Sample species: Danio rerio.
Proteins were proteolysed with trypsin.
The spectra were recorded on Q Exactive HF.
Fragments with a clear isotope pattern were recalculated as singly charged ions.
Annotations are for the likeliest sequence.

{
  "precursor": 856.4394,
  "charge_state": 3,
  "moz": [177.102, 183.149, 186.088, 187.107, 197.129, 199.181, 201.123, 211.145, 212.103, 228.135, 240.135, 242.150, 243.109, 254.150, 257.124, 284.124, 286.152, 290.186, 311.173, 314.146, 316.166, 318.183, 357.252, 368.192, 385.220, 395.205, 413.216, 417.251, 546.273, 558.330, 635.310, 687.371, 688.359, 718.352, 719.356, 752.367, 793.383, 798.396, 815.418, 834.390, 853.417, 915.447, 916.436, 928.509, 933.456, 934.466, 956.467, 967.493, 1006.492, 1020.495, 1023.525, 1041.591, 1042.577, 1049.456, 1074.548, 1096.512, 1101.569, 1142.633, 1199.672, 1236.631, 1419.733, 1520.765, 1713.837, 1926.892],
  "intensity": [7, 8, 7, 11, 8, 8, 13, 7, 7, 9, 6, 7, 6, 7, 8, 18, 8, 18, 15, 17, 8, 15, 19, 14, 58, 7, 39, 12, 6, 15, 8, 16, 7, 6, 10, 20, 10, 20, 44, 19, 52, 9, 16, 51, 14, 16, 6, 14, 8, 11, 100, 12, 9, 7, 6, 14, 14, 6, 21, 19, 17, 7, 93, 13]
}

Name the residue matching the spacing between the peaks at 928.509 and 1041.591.
Taking the difference yields 113.082, in agreement with leucine or isoleucine (L/I), residue mass 113.084.

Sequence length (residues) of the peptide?
A total of 27 residues.

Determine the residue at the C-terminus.
Lysine, K.

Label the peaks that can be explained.
357.25 y3 +PIK, 558.33 y6 +GGS, 687.37 y7 +E, 815.42 y8 +Q, 928.51 y9 +I, 1041.59 y10 +L, 1142.63 y11 +T, 1199.67 y12 +G, 1419.73 y14 +GY, 1520.77 y15 +T, 186.09 b3 +AGG, 257.12 b4 +A, 314.15 b5 +G, 413.22 b6 +V, 242.15 y5-H2O++, 798.40 y8-NH3, 395.21 b6-H2O, 286.15 a5, 385.22 a6, 228.14 internal-AGV, 243.11 internal-GGAG, 254.15 internal-GVP, 316.17 internal-PAF

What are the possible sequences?
AGGAGVPAFFTATGYGTLIQEGGSPIK - confident